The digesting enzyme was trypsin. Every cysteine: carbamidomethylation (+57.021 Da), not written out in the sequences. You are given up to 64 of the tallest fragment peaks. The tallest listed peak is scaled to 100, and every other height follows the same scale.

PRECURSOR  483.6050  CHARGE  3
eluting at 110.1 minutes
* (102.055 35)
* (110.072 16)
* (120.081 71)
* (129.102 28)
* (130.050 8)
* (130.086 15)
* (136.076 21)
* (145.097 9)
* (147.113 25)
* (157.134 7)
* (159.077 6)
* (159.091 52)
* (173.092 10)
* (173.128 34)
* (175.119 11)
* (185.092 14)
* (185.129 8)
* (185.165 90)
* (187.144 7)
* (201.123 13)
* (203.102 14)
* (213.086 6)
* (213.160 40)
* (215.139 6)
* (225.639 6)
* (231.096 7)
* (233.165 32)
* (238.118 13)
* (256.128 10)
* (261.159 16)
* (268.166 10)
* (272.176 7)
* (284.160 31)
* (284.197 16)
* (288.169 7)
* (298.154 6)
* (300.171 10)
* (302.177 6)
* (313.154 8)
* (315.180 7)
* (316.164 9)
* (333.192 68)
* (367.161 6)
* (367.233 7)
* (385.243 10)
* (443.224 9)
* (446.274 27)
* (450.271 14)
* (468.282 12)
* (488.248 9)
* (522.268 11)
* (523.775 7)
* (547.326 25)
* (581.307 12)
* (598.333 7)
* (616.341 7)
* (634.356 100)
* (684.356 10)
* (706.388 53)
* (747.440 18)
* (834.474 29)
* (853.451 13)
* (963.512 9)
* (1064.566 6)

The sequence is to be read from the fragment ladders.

The precursor has m/z 483.6050 and charge 3+, which gives a neutral mass of 1447.793 Da.

Reading the y ions from the C-terminus, with water plus a proton (19.018) as the start:
y1 147.113: +128.095 = K
y2 333.192: +186.079 = W
y3 446.274: +113.082 = L/I
y4 547.326: +101.052 = T
y5 634.356: +87.030 = S
y6 747.440: +113.084 = L/I
y7 834.474: +87.034 = S
y8 963.512: +129.038 = E
y9 1064.566: +101.054 = T
From the final y ion to the full peptide (MH+): 384.23 = a gap (residues unknown)

b-ion series, N-terminus onward, starting at 1.007 (a proton):
b2 213.160: +212.153 = perhaps L/I + V (order unknown)
b3 284.197: +71.037 = A
b4 385.243: +101.046 = T

Sequence with mass gaps: <gap 212.153>ATTESLSTLWK. Each L may be isoleucine.

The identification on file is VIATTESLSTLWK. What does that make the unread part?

- VI: calculated 212.152, observed 212.153
The whole peptide comes to 1447.792 Da, against 1447.793 measured.

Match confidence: 99%
Labelled peaks: y_5 (634.36), a_2 (185.17), y_2 (333.19), W immonium (159.09), b_2 (213.16), E immonium (102.06), internal SL-CO (173.13), y_7 (834.47), y_1-H2O (129.10), y_3 (446.27), y_4 (547.33), y_1 (147.11), y_6 (747.44), b_3 (284.20), y_1-NH3 (130.09), internal TT-H2O (185.09), internal TT (203.10), internal SL (201.12), b_5-H2O (468.28), internal LW (300.17), b_4 (385.24), b_7-H2O (684.36), internal AT (173.09), internal AT-CO (145.10), y_2-NH3 (316.16), y_8 (963.51), internal STLW (488.25), internal IA (185.13), y_5-H2O (616.34), internal IA-CO (157.13), internal TE (231.10), y_9-H2O^2 (523.78), internal LW-CO (272.18), y_2-H2O (315.18), internal TL-CO (187.14), b_4-H2O (367.23), internal TE-H2O (213.09), internal TL (215.14), y_9 (1064.57)